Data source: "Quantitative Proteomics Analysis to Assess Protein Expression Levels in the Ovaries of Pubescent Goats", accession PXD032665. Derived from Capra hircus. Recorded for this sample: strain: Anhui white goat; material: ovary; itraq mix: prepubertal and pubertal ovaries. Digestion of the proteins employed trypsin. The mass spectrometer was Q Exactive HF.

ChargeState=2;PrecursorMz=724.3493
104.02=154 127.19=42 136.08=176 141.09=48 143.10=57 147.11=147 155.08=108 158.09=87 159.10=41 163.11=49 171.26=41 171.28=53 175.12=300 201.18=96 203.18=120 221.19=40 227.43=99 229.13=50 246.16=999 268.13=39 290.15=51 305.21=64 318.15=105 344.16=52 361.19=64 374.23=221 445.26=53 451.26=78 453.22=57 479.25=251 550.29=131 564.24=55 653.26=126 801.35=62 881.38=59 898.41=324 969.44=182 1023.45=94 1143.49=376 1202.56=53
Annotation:
y1: 175.12
y2: 246.16
y3: 361.19
y7: 801.35
y8: 898.41
y9: 969.44
b1: 479.25
b2: 550.29
b8: 1202.56
y1-NH3: 158.09
y2-NH3: 229.13
y3-NH3: 344.16
y5-NH3: 564.24
y8-NH3: 881.38
a1: 451.26
int. PG: 155.08
int. PGY: 318.15
int. PGYYGD: 653.26
imm. Y: 136.08
tag ion: 305.21
Suggested sequence: [iTRAQ8plex]-C[Propionamide]APGYYGDAR [90%]
Formula: C56[13C]7H94N17[15N]O19S | Calculated mass: 1446.6869 Da | Matched intensity: 64% | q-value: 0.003 | Source protein: Laminin subunit alpha-4 (LAMA4, A0A452FAG1) | Protein positions: 224-233 | Taxon: Capra hircus | Residues whose order the peaks leave open: G4-G7